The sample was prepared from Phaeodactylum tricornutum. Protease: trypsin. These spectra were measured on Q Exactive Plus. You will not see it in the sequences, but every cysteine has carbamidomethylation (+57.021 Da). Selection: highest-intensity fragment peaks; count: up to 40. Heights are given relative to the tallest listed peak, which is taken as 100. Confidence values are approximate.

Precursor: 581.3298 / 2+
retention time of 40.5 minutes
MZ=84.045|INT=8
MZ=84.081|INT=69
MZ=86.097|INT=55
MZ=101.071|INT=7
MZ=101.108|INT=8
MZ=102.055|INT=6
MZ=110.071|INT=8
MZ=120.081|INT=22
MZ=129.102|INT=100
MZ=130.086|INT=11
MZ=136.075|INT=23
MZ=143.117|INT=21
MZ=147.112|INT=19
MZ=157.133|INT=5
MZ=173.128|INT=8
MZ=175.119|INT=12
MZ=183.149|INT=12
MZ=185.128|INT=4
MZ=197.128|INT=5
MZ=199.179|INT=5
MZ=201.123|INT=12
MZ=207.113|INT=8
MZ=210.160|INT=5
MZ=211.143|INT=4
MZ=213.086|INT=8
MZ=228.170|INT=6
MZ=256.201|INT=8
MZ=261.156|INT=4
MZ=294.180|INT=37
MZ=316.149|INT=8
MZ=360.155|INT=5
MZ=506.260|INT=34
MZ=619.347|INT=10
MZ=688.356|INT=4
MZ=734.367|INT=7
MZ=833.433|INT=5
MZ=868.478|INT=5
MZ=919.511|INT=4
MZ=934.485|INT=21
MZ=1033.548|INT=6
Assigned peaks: 147.112 is y1 +K; 294.180 is y2 +F; 506.260 is y4 +PD; 619.347 is y5 +L; 734.367 is y6 +D; 833.433 is y7 +V; 934.485 is y8 +T; 1033.548 is y9 +V; 228.170 is b2 +KV; 868.478 is b8; 129.102 is y1-H2O; 130.086 is y1-NH3; 210.160 is b2-H2O; 211.143 is b2-NH3; 101.108 is a1; 173.128 is VT-CO internal; 201.123 is VT internal; 213.086 is PD internal; 316.149 is TVD internal; 360.155 is PDF internal; 84.081 is imm K-NH3; 86.097 is imm L/I; 120.081 is imm F
Likeliest peptide: KVTVDLPDFK
ID confidence: near certain
Chemical formula: C54H88N12O16
Intensity explained: 76%
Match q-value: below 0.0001
Protein match: AAA+ ATPase domain-containing protein (PHATRDRAFT_17504, B7FPI1)
Position in protein: 359-368
Taxon: Phaeodactylum tricornutum
Residues the ladder does not order: P7-D8